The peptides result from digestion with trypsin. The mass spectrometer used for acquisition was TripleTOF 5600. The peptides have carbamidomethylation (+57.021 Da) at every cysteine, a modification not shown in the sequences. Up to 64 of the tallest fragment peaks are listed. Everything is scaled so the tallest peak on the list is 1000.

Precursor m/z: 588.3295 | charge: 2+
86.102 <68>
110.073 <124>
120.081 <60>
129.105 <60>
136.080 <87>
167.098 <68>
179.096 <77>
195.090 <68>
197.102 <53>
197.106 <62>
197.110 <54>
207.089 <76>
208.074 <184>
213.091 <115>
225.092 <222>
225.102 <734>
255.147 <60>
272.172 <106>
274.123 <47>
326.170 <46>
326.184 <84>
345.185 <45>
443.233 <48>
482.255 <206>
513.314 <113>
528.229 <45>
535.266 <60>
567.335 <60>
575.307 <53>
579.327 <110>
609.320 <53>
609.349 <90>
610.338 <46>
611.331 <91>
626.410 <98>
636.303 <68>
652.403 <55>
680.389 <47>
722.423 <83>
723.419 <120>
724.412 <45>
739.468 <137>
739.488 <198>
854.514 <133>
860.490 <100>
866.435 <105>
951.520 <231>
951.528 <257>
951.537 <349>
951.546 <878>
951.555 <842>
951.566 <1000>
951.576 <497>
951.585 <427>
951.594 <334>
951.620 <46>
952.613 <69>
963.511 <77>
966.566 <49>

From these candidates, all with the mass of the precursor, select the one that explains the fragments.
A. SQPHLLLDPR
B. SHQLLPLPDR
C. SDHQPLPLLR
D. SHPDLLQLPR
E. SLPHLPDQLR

Answer: D
Per candidate, the matched b and y ions number 1 for A, 3 for B, 0 for C, 7 for D and 0 for E.

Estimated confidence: confident, 99%
Ions assigned:
| m/z | ion |
|---|---|
| 951.566 | y8 |
| 225.102 | b2 |
| 739.488 | y6 |
| 854.514 | y7 |
| 110.073 | immonium H |
| 513.314 | y4 |
| 579.327 | prec-H2O++ |
| 272.172 | y2 |
| 626.410 | y5 |
| 207.089 | b2-H2O |
| 255.147 | y2-NH3 |
| 197.102 | a2 |
| 326.170 | int(PDL) |